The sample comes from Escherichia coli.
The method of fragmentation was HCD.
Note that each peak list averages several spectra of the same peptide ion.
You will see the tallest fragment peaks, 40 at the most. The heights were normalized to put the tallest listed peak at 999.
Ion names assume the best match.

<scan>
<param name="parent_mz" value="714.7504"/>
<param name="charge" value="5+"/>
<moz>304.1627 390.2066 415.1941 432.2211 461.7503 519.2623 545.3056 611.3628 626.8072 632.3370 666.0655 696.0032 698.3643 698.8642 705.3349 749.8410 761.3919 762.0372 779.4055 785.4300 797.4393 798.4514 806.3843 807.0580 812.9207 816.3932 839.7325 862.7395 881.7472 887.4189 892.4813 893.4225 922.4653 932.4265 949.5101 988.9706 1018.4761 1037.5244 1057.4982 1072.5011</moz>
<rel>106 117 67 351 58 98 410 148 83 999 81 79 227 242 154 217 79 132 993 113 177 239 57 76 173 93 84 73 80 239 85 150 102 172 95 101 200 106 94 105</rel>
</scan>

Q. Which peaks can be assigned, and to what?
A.
m/z 304.1627: y2+
m/z 432.2211: y3+
m/z 545.3056: y4+
m/z 632.3370: y5+
m/z 779.4055: y6+
m/z 390.2066: y6++
m/z 892.4813: y7+
m/z 949.5101: y8+
m/z 785.4300: b6+
m/z 461.7503: b7++
m/z 1037.5244: b8+
m/z 519.2623: b8++
m/z 626.8072: b10++
m/z 749.8410: b12++
m/z 806.3843: b13++
m/z 932.4265: b15++
m/z 988.9706: b16++
m/z 1057.4982: b17++
m/z 705.3349: b17+++
m/z 762.0372: b19+++
m/z 816.3932: b20+++
m/z 893.4225: b23+++
m/z 415.1941: y3-NH3+
m/z 761.3919: y6-H2O+

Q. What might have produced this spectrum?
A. SLREWLHDSQMDLHDIHIGYSSGIFSLQER, almost certain

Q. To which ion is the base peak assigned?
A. m/z 632.3370 = y5+; the last 5 residues (SLQER), charge 1+.